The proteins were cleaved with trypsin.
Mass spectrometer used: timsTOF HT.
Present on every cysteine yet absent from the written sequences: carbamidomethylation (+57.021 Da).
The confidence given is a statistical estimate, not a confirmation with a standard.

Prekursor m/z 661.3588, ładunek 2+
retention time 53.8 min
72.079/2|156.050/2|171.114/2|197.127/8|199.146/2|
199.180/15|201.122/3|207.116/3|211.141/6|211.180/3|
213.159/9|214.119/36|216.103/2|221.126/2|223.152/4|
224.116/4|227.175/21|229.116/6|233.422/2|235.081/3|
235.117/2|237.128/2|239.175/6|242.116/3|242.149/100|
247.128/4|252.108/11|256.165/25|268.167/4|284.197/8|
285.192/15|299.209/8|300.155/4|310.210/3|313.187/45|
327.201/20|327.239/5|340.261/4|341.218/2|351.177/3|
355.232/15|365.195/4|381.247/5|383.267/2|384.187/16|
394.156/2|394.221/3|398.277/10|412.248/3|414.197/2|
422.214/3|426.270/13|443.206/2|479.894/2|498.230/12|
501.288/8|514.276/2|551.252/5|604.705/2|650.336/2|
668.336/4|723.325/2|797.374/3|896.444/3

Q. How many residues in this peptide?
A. The peptide has 13 residues.

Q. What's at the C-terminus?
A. Aspartate (D).

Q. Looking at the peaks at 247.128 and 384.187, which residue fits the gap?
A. Measured gap 137.059 versus residue mass 137.059: a match to histidine (H).

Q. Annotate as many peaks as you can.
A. y2 247.13; y3 384.19; y4 498.23; y6 668.34; y7 797.37; y8 896.44; b2 171.11; b3 242.15; b4 313.19; b5 426.27; y2-H2O 229.12; a4 285.19; a5 398.28; int AAA 214.12; int AAL 256.17; int ALV 284.20; int VEA 300.16; int AAAL 327.20; int VNH 351.18; int AALV 355.23; int NHI 365.20; int EAVN 414.20; int AVNH 422.21; immonium V 72.08

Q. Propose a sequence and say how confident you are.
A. VAAALVEAVNHID, 99%

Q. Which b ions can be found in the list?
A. b2, b3, b4 and b5.

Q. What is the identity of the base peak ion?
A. The peak at m/z 242.149 is assigned to b3, which represents the first 3 residues (VAA), charge 1+.

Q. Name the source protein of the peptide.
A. Hemoglobin subunit alpha-A (A0A8B9IH73, Anser cygnoides), residues 63 to 75; the same sequence is also encoded elsewhere (other genes: 2).